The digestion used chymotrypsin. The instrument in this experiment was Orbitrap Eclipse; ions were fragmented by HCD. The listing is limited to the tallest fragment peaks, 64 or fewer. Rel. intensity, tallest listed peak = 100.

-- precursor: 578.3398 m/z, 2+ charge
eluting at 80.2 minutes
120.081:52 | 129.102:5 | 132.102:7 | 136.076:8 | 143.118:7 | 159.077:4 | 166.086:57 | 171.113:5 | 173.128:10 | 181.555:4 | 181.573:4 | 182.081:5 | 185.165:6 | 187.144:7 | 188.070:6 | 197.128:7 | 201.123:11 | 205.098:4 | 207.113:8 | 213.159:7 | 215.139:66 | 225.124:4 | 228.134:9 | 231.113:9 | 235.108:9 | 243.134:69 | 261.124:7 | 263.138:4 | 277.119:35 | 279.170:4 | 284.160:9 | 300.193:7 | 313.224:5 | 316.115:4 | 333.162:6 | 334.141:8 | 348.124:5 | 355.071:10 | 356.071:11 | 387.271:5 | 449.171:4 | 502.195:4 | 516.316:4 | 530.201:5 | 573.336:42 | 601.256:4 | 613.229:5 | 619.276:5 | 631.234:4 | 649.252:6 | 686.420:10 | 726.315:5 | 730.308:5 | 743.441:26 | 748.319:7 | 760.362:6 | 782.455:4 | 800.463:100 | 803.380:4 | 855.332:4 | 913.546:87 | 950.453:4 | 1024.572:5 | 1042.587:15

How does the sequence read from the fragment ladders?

A neutral mass of 1154.665 Da follows from the precursor at m/z 578.3398 with charge 2+.

Take water plus a proton (19.018) as the start and read the y series from the C-terminus:
y1 132.102: +113.084 = L/I
y3 387.271: +255.169 = a gap consistent with R + V
y4 516.316: +129.045 = E
y5 573.336: +57.020 = G
y6 686.420: +113.084 = L/I
y7 743.441: +57.021 = G
y8 800.463: +57.022 = G
y9 913.546: +113.083 = L/I
y10 1042.587: +129.041 = E
Step from the last y ion to MH+: 113.09 = L/I

Reading the b ions from the N-terminus, with a proton (1.007) as the start:
b2 243.134: +242.127 = a gap consistent with E + L/I, or K + N
b ion 1024.572: +781.438 = an unresolved gap
MH+ - H2O - last b ion: 113.09 = L/I

Reading, N- to C-terminus: LELGGLGE(255.169 Da)L (unresolved stretches are given as masses). L = Leu or Ile.

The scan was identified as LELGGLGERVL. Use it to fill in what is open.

RV weighs 255.170, for the gap of 255.169.
Total: 1154.666 Da calculated, 1154.665 Da from the precursor.

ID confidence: 99%
Annotation: 132.102: y(1), 143.118: LG-CO internal, 171.113: LG internal, 213.159: y(2)-H2O, 215.139: a(2), 225.124: b(2)-H2O, 228.134: LGG internal, 243.134: b(2), 387.271: y(3), 516.316: y(4), 573.336: y(5), 686.420: y(6), 743.441: y(7), 782.455: y(8)-H2O, 800.463: y(8), 913.546: y(9), 1024.572: b(10), 1042.587: y(10)